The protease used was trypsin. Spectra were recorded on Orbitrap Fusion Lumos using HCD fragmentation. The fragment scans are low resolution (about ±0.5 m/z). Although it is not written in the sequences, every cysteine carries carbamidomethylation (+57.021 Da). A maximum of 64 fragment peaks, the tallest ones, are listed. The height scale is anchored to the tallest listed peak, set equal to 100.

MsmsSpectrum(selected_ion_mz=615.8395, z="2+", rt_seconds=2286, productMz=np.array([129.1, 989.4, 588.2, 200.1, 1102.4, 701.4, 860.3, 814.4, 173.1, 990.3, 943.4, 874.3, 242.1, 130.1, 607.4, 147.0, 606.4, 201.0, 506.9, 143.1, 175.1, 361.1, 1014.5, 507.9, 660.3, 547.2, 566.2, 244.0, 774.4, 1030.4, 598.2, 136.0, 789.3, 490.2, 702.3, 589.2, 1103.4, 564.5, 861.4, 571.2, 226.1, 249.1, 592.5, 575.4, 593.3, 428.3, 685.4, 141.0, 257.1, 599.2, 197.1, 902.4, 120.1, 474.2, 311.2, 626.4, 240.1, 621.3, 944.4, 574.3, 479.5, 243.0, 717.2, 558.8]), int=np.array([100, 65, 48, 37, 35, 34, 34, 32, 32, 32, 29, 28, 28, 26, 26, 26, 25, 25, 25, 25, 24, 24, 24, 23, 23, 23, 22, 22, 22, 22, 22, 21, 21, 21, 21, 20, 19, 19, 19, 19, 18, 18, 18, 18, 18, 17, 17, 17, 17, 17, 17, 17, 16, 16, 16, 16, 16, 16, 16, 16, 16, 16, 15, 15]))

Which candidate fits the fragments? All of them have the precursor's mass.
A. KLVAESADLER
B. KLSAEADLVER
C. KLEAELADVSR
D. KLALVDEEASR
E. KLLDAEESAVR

C, namely KLEAELADVSR. Matching b and y ions: 5 for A, 6 for B, 10 for C, 4 for D and 5 for E.

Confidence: high, 99%
Fragment assignments:
ion	m/z
y9	989.4
y10	1102.4
y8	860.3
y9 13C	990.3
b2	242.1
y1	175.1
y3	361.1
y6	660.3
y5	547.2
y2-H2O	244.0
y7	789.3
y10 13C	1103.4
y8 13C	861.4
b5	571.2